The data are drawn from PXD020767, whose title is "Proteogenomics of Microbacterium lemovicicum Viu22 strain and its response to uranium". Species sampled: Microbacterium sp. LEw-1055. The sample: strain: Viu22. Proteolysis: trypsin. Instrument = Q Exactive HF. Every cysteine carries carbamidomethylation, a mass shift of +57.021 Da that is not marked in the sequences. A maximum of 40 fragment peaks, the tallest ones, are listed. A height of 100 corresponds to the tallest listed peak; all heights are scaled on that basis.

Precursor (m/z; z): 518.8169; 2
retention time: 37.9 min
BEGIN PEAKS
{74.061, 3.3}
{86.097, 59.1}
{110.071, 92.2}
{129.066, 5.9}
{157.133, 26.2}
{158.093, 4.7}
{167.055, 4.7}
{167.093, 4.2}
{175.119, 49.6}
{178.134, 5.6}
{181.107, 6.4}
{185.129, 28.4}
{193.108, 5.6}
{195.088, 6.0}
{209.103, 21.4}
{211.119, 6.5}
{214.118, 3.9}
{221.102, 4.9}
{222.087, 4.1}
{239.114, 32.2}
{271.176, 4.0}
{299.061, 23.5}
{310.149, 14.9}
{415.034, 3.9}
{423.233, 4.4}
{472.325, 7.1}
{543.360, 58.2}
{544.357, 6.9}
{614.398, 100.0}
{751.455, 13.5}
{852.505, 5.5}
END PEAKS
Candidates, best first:
#1 LATHAAALLR [99%]
Calculated mass: 1035.6189 Da
Error: +0.3 ppm
Explained intensity: 89%
Cleavages seen: 6 of 9
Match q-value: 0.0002
Measured neutral mass: 1035.619 Da
Fragment assignments: {"74.061": "imm(T)", "86.097": "imm(L/I)", "110.071": "imm(H)", "157.133": "a2", "158.093": "y1-NH3", "175.119": "y1", "181.107": "internal HA-CO", "185.129": "b2", "209.103": "internal HA", "211.119": "internal TH-CO", "214.118": "internal AAA", "221.102": "internal TH-H2O", "239.114": "internal TH", "271.176": "y2-NH3", "310.149": "internal ATH", "423.233": "b4", "472.325": "y4", "543.360": "y5", "614.398": "y6", "751.455": "y7", "852.505": "y8"}